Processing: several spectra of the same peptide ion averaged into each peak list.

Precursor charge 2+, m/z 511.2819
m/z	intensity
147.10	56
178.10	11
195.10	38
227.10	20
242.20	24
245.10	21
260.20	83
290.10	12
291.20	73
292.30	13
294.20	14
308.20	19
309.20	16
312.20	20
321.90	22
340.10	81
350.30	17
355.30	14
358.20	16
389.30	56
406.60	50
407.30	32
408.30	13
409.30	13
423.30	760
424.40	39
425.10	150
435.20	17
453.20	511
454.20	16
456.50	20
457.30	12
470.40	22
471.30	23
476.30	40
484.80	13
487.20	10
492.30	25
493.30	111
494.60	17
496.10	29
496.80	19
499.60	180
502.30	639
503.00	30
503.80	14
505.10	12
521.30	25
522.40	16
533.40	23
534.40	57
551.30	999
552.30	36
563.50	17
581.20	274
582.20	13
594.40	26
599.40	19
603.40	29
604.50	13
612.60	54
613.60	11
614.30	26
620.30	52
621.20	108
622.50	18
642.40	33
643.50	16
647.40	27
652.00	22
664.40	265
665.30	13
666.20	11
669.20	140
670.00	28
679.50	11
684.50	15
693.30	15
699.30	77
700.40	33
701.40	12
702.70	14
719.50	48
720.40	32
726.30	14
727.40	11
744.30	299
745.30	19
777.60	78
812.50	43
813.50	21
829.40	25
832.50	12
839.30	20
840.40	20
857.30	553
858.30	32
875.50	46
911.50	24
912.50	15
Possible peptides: {"EDLLQYIK": "almost certain"}
Modified residues: none | Monoisotopic mass: 1020.5492 Da | Matched intensity: 59% | Protein match: Probable mitochondrial-processing peptidase subunit beta (qcr1, Q9P7X1) | Taxon: Schizosaccharomyces pombe | Stretches of unproven order: E1-D2
Interpreted peaks:
| m/z | ion |
|---|---|
| 147.10 | y1 |
| 242.20 | y2-H2O |
| 245.10 | b2 |
| 260.20 | y2 |
| 340.10 | b3-H2O |
| 389.30 | y6++ |
| 423.30 | y3 |
| 424.40 | y3 iso1 |
| 453.20 | b4-H2O |
| 454.20 | b4-H2O iso1 |
| 471.30 | b4 |
| 502.30 | precursor-H2O++ |
| 551.30 | y4 |
| 552.30 | y4 iso1 |
| 581.20 | b5-H2O |
| 582.20 | b5-H2O iso1 |
| 647.40 | y5-NH3 |
| 664.40 | y5 |
| 665.30 | y5 iso1 |
| 744.30 | b6-H2O |
| 777.60 | y6 |

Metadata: The sample analysed here came from Schizosaccharomyces pombe. Peptides were fragmented with CID. Fragments were measured at unit resolution, so match them within 0.5 m/z.